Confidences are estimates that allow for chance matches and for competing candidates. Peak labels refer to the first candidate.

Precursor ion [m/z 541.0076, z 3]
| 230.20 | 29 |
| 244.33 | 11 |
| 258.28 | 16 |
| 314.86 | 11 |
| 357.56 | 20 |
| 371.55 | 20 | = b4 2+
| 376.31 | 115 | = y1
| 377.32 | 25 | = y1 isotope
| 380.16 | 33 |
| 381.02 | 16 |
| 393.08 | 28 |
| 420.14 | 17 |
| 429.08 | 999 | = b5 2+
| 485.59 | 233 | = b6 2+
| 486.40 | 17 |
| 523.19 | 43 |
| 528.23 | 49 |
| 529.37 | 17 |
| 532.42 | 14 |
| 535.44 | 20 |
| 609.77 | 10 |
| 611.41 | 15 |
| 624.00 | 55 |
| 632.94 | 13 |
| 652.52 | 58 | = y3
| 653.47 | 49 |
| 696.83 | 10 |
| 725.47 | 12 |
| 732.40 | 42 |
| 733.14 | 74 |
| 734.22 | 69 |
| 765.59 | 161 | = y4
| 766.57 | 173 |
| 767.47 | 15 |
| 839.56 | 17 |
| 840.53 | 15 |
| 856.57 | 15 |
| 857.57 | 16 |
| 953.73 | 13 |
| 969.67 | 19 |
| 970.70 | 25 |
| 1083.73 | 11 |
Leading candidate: [+229.1629]-RELLDLLYK[+229.1629]
Confidence in the match: almost certain, 99%
Intensity explained: 61%
Cleavages seen: 4 of 8
From protein: Adenosine deaminase (ADA, P00813)
Location: 341-349
Precursor neutral mass: 1620.001 Da
Order not fixed by the main ion series: R1-L4, L7-Y8

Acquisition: The sample was obtained from Homo sapiens. Experimental condition: run type: fraction series; strain: Jurkat; material: cells; health: T-cell acute lymphoblastic leukemia cell line; time: 4 hours; tmt channels: vehicle (DMSO) x3, ALV1 1 µM, ALV2 1 µM; fraction: 21. enzyme=trypsin. Run on Orbitrap Fusion Lumos, fragmented with CID. Fragment tolerance: 0.5 m/z.